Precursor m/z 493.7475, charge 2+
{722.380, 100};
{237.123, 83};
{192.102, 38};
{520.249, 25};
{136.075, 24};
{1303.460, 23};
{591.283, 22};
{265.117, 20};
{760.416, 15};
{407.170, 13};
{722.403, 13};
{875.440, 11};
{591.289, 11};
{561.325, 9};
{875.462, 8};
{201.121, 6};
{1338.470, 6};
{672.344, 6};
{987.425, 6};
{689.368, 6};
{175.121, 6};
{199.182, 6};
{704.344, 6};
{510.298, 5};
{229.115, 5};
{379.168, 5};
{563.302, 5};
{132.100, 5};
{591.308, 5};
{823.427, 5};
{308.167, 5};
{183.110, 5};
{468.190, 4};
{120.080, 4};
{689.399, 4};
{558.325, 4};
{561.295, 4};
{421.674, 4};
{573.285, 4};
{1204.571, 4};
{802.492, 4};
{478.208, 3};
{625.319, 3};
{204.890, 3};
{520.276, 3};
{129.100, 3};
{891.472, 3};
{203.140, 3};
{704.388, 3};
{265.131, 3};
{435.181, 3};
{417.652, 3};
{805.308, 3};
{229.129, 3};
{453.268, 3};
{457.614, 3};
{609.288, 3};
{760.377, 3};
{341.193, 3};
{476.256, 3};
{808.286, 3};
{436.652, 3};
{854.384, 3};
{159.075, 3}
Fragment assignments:
132.100 y1 +L
203.140 y2 +A
510.298 y5 +GHL
625.319 y6 +D
722.380 y7 +P
823.427 y8 +T
265.117 b2 +YT
237.123 a2
520.249 internal-PDGHL
591.283 internal-PDGHLA
136.075 imm Y
First choice: YTPDGHLAL
Assignment confidence: 99%
Formula: C45H67N11O14
Calculated monoisotopic mass: 985.4869 Da
Bonds covered: 6 of 8
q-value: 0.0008
Observed mass: 985.480 Da

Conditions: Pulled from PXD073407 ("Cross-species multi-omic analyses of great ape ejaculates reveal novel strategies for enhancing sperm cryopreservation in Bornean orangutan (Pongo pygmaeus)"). Species in the dataset: Pan troglodytes and Pongo pygmaeus. Proteolysis was carried out with trypsin. Which instrument? Orbitrap Fusion.